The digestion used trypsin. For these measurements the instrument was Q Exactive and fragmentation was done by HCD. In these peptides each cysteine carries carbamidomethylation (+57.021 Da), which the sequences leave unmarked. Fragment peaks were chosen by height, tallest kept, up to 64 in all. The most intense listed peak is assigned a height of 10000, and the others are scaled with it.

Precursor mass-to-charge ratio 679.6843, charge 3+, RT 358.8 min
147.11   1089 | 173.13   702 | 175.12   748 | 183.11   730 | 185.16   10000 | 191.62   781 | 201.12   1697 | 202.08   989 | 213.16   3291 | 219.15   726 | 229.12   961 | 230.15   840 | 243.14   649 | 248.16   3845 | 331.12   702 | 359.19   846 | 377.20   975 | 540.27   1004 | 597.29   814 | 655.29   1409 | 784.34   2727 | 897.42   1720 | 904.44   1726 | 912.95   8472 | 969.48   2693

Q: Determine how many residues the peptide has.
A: A total of 17 residues.

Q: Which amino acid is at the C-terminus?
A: K (lysine).

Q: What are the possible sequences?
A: VLSNEELNKLIEDYETK
ID confidence: 99%

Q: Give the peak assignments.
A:
y1: 147.11
internal-LS-CO: 173.13
internal-LS-H2O: 183.11
a2: 185.16
internal-LS: 201.12
internal-SN: 202.08
b2: 213.16
y2-H2O: 230.15
internal-NK: 243.14
y2: 248.16
internal-SNE: 331.12
y3-H2O: 359.19
y3: 377.20
y4: 540.27
y5: 655.29
y6: 784.34
y7: 897.42
y15-NH3++: 904.44
y15++: 912.95
y16++: 969.48

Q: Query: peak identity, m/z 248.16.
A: The annotation at m/z 248.16 is y2, which stands for the last 2 residues (TK), charge 1+.

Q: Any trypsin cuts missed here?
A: After K9; 1 in total.

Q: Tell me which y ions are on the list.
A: y1, y2, y3, y4, y5, y6, y7, y15 and y16.